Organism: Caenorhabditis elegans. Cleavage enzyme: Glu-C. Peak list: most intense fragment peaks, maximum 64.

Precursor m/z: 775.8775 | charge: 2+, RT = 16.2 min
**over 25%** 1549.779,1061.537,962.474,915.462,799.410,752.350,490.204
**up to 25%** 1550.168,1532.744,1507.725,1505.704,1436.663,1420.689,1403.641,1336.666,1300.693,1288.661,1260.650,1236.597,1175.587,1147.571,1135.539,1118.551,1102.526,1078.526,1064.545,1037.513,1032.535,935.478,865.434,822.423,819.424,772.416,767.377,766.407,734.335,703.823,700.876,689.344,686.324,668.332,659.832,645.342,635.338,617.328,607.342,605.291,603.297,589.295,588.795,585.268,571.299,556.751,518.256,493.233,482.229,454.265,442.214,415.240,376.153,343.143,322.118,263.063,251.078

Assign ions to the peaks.
752.350 [y7+], 865.434 [y8+ +I], 1037.513 [y10+ +AT], 585.268 [b5+], 686.324 [b6+ +T], 799.410 [b7+ +I], 962.474 [b8+ +Y], 1061.537 [b9+ +V], 1118.551 [b10+ +G], 1175.587 [b11+ +G], 1288.661 [b12+ +L], 734.335 [y7-H2O+], 767.377 [precursor-NH3++]

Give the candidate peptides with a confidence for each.
RNQDATIYVGGLDE (99%)

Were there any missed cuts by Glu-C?
It has none.

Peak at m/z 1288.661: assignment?
m/z 1288.661 is assigned as b12+, that is, the first 12 residues (RNQDATIYVGGL), charge 1+.